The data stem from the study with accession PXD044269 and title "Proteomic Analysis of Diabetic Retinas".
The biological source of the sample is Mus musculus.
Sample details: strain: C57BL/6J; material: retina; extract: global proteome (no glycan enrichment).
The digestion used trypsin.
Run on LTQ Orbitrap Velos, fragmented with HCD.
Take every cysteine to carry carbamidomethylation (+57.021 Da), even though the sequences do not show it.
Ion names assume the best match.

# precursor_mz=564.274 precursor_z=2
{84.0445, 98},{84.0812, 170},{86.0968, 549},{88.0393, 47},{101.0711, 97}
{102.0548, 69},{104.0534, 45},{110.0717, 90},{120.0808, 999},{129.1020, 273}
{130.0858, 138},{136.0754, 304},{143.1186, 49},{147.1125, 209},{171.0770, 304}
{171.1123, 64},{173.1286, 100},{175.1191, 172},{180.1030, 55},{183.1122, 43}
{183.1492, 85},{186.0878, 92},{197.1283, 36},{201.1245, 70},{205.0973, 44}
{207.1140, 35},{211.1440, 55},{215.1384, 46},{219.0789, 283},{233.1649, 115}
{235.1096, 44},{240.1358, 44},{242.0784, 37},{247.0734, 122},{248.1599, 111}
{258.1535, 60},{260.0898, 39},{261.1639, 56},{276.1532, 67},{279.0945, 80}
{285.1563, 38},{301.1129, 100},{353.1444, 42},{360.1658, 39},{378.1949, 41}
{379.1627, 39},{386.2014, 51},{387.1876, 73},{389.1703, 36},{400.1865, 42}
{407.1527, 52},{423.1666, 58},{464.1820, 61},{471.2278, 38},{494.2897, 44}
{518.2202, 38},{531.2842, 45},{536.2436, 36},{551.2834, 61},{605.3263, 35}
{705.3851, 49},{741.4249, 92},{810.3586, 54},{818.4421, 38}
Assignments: 147.11 [y1 +K], 276.15 [y2 +E], 551.28 [y4 +FQ], 810.36 [y7 +GSD], 171.11 [b2 +AV], 129.10 [y1-H2O], 130.09 [y1-NH3], 386.20 [y3-H2O], 387.19 [y3-NH3], 143.12 [a2], 407.15 [FGSD internal], 84.04 [imm. E-H2O], 84.08 [imm. K-NH3], 88.04 [imm. D], 101.07 [imm. Q], 102.05 [imm. E], 120.08 [imm. F]
Candidates, best first:
1. AVFGSDFQEK, likely